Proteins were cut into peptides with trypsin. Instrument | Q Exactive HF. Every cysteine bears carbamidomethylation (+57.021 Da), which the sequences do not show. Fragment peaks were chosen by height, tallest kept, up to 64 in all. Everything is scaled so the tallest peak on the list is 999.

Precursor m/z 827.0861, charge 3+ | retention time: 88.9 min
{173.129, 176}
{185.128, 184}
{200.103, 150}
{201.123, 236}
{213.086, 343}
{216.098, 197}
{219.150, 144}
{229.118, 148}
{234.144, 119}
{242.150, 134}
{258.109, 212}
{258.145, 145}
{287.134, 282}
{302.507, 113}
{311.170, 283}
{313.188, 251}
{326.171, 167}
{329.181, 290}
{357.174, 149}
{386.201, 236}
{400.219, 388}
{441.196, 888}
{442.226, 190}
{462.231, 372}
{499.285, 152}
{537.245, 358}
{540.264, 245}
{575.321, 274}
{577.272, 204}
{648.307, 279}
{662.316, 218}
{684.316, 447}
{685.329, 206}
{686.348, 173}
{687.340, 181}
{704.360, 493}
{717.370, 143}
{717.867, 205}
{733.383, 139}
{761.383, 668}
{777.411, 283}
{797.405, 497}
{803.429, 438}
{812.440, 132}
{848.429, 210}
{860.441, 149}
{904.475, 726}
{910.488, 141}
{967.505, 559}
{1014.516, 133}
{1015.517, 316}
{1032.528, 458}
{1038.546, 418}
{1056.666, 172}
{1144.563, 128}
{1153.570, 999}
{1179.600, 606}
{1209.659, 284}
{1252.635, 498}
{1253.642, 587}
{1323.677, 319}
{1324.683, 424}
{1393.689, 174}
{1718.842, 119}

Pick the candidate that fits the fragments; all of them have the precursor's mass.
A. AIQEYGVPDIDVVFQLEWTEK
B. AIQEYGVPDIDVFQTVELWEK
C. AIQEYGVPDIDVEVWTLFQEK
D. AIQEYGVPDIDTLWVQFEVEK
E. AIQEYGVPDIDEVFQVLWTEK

AIQEYGVPDIDVFQTVELWEK, choice B.

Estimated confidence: confident, 99%
Assignments: internal-PDID = 441.196; y7 = 904.475; b7 = 761.383; y9 = 1179.600; y5 = 704.360; y8 = 1032.528; y6 = 803.429; y3 = 462.231; y8-NH3 = 1015.517; y4 = 575.321; b3 = 313.188; internal-PDIDV = 540.264; b6 = 662.316; b4 = 442.226; b2 = 185.128; y5-NH3 = 687.340; y11 = 1393.689; y5-H2O = 686.348; internal-PDI = 326.171; y2-H2O = 258.145; a7 = 733.383; y8-H2O = 1014.516; y14 = 1718.842
Further peaks fit a co-eluting peptide: ISQAVDAGIIFSTDSK (2+), giving b2 = 201.123; y2 = 234.144; b3 = 329.181; b4 = 400.219; b5 = 499.285; y6 = 684.316; y7 = 797.405; y8 = 910.488; y9 = 967.505; y10 = 1038.546; y11 = 1153.570; y12 = 1252.635; y13 = 1323.677